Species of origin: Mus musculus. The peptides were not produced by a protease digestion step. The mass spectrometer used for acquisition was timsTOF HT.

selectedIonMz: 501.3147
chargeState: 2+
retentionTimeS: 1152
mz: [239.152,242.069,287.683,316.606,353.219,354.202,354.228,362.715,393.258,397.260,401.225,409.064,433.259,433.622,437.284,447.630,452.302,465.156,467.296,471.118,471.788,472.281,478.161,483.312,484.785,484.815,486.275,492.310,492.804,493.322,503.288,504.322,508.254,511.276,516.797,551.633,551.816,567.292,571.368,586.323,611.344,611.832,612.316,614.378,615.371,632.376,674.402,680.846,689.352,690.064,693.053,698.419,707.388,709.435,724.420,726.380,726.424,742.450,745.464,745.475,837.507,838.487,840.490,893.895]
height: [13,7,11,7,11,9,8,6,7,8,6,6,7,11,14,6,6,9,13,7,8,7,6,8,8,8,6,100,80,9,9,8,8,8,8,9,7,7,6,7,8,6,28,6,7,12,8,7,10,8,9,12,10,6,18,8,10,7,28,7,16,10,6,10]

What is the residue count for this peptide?
Number of residues: 8.

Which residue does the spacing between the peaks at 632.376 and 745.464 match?
Gap of 113.088 observed, consistent with residue mass 113.084 for leucine or isoleucine (L/I).

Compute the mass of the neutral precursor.
The neutral mass is 1000.615 Da, from (m/z − 1.00728) × 2.

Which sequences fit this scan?
QKLQMILK (0.99)

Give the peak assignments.
239.152 (b2-H2O); 353.219 (b3-NH3); 362.715 (b6-H2O 2+); 437.284 (y7 2+); 486.275 (internal-LQMI); 492.310 (precursor-H2O 2+); 492.804 (precursor-NH3 2+); 504.322 (y4); 611.344 (b5-H2O); 612.316 (b5-NH3); 632.376 (y5); 724.420 (b6-H2O); 745.464 (y6); 837.507 (b7-H2O); 838.487 (b7-NH3)

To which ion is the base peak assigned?
The ion at m/z 492.310 is precursor-H2O 2+, corresponding to the whole peptide after loss of water.

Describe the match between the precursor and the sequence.
Calculation gives m/z 501.3124, hence an error of +4.5 ppm.

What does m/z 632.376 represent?
The peak at m/z 632.376 is the ion y5, which here means the last 5 residues (QMILK), charge 1+.

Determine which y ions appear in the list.
y4, y5, y6 and y7.